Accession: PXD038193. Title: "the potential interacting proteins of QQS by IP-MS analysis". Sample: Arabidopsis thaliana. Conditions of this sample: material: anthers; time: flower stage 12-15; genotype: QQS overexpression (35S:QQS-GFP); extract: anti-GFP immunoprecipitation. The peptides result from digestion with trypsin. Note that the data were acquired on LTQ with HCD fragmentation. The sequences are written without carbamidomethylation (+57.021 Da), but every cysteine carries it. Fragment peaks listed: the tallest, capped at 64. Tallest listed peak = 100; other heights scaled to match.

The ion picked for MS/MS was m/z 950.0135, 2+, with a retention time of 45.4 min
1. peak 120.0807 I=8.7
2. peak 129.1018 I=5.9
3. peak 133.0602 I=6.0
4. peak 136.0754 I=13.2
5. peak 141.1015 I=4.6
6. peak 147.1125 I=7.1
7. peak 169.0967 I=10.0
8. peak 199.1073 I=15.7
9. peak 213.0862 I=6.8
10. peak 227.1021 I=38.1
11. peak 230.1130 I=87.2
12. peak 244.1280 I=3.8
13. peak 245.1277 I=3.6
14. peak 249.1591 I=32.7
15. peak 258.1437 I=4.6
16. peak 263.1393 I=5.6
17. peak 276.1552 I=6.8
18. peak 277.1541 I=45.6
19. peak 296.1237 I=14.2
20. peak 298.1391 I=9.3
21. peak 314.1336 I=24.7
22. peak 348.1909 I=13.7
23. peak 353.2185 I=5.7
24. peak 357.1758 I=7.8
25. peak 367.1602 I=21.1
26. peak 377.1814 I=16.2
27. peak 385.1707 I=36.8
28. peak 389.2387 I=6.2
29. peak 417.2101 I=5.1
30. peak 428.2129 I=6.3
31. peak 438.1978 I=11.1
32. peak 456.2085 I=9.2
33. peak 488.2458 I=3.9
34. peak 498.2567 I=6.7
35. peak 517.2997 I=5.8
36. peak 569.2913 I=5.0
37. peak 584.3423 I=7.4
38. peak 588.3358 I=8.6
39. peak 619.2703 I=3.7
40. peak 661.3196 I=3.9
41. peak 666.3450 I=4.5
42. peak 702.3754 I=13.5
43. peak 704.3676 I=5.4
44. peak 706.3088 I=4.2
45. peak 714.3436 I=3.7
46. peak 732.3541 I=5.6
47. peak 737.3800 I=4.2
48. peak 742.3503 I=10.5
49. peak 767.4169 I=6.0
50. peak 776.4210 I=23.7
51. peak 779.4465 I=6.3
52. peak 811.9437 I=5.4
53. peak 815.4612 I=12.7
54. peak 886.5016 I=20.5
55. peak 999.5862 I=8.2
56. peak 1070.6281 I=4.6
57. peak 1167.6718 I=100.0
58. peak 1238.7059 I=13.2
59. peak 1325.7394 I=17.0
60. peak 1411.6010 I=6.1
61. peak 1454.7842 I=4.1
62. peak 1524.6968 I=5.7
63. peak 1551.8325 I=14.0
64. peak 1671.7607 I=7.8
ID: LYAPESAPALALNAQIEK (prob. 99%)
Mass error: -1.3 ppm | Intensity explained: 68% | Bonds covered: 16 of 17 | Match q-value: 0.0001 | Measured neutral mass: 1898.012 Da
Annotated peaks: y11 = 1167.6718, b2 = 277.1541, internal PE = 227.1021, internal APES = 385.1707, a2 = 249.1591, internal PES = 314.1336, y15^2+ = 776.4210, y8 = 886.5016, y13 = 1325.7394, internal PE-CO = 199.1073, internal PES-H2O = 296.1237, y15 = 1551.8325, b3 = 348.1909, y6 = 702.3754, y12 = 1238.7059, imm Y = 136.0754, y7 = 815.4612, internal AP = 169.0967, internal APE = 298.1391, y5 = 588.3358, y9 = 999.5862, y11^2+ = 584.3423, y1 = 147.1125, y2 = 276.1552, y3 = 389.2387, y15-H2O^2+ = 767.4169, y1-H2O = 129.1018, y4 = 517.2997, internal APAL = 353.2185, b7 = 732.3541, y16^2+ = 811.9437, internal AP-CO = 141.1015, y2-H2O = 258.1437, y10 = 1070.6281, y14 = 1454.7842, b6 = 661.3196, b7-H2O = 714.3436